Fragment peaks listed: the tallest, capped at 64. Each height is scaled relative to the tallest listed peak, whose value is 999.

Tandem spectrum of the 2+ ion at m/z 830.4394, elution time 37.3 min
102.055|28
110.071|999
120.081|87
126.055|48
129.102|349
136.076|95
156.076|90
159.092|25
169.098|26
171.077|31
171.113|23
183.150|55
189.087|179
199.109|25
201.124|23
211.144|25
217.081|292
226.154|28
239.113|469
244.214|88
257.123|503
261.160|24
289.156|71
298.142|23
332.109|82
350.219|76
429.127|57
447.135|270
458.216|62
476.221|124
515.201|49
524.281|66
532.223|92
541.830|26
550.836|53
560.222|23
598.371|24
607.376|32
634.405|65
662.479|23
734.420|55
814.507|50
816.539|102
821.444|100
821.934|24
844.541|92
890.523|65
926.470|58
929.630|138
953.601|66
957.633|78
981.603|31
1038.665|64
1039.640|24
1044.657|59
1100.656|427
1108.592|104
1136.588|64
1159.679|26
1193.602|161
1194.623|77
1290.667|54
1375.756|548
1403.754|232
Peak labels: immonium H (110.071); a13 (1375.756); y2 (257.123); y2-18 (239.113); y10 (1100.656); b2 (217.081); b4 (447.135); b13 (1403.754); a2 (189.087); b11 (1193.602); a10 (1108.592); p-18^2 (821.444); a5 (532.223); b3 (332.109); y5 (524.281); int. PIRPIG (634.405); y8 (890.523); b10 (1136.588); b8 (926.470); b4-18 (429.127); int. LP-28 (183.150); y7 (734.420); b12 (1290.667); y10^2 (550.836); y11^2 (607.376); y1-18 (102.055); y10-18^2 (541.830); int. LP (211.144); p-17^2 (821.934); y11-18^2 (598.371); b5 (560.222); int. IG (171.113)
Peptide: SEDDLPIRPIGPIHT, probability 99%
Modifications: none; Calculated monoisotopic mass: 1658.8628 Da; Precursor mass error: +0.9 ppm; Explained intensity: 71%; Source protein: Uncharacterized protein LOC103510411 isoform X1 (LOC103510411, A0A1S4ED84); Protein positions: 129-143; Taxon: Diaphorina citri; Neutral mass: 1658.864 Da; Residues whose order the peaks leave open: S1-E2, P6-I7, P9-I10, H14-T15

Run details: The origin of the sample is Diaphorina citri. Protease: none. The instrument was Orbitrap Fusion Lumos.